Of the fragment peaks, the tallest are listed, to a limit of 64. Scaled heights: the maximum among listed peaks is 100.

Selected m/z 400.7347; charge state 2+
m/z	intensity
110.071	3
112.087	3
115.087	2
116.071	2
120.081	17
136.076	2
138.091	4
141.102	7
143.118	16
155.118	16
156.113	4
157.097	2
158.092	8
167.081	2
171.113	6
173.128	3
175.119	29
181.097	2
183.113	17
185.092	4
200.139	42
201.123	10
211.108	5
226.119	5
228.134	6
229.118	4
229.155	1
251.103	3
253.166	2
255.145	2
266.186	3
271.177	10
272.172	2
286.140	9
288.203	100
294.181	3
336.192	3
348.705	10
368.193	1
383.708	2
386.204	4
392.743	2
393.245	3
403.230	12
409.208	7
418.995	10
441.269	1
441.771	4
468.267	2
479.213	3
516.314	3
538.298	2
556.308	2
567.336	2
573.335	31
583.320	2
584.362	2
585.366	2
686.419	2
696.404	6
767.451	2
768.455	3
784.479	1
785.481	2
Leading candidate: NLGIDLR
Probability: 99%
Could also be: none close
Mods: none
Molecular formula: C34H61N11O11
Monoisotopic mass: 799.4552 Da
Precursor mass error: -0.4 ppm
Explained intensity: 63%
Backbone bonds with an ion: 6 of 6
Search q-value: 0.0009
Cleavage: one end was not made by the enzyme
Residues the ladder does not order: none
Fragment ions:
288.203,y2
200.139,a2
573.335,y5
175.119,y1
143.118,internal-LG-CO
403.230,y3
271.177,y2-NH3
201.123,internal-ID-CO
286.140,internal-GID
158.092,y1-NH3
228.134,b2
171.113,internal-LG
211.108,b2-NH3
229.118,internal-ID
386.204,y3-NH3
516.314,y4
112.087,imm(R-NH3)
686.419,y6
556.308,y5-NH3

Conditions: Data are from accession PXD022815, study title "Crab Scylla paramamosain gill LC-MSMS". Species of origin: Scylla paramamosain. Digestion of the proteins employed trypsin. Instrument = Orbitrap Fusion Lumos; fragmentation = HCD.